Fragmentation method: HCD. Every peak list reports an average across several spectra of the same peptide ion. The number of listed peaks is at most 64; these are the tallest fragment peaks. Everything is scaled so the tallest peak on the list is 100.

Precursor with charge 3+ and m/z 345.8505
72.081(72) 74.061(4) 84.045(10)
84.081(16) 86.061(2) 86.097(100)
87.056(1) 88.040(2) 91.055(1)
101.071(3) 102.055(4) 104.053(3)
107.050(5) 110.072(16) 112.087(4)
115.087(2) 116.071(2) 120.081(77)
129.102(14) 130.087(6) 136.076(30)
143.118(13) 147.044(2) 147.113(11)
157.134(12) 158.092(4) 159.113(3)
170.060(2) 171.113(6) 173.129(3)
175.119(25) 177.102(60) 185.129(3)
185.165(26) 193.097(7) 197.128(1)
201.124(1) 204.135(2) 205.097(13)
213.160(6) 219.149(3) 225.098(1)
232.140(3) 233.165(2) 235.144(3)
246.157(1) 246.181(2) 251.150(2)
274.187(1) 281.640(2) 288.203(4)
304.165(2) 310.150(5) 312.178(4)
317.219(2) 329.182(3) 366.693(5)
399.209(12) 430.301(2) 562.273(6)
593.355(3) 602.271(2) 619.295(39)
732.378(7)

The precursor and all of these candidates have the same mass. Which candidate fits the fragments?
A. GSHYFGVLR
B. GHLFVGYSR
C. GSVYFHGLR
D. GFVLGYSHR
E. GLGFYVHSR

D. The matched b and y ions number 2 for A, 1 for B, 2 for C, 11 for D and 3 for E.

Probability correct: 0.99
Annotation:
m/z 72.081: immonium V
m/z 86.097: immonium L/I
m/z 110.072: immonium H
m/z 112.087: immonium R-NH3
m/z 120.081: immonium F
m/z 136.076: immonium Y
m/z 143.118: LG-CO internal
m/z 158.092: y1-NH3
m/z 171.113: LG internal
m/z 175.119: y1
m/z 177.102: a2
m/z 185.165: VL-CO internal
m/z 205.097: b2
m/z 213.160: VL internal
m/z 225.098: SH internal
m/z 281.640: y4++
m/z 304.165: b3
m/z 310.150: y5++
m/z 312.178: y2
m/z 366.693: y6++
m/z 399.209: y3
m/z 562.273: y4
m/z 602.271: y5-NH3
m/z 619.295: y5
m/z 732.378: y6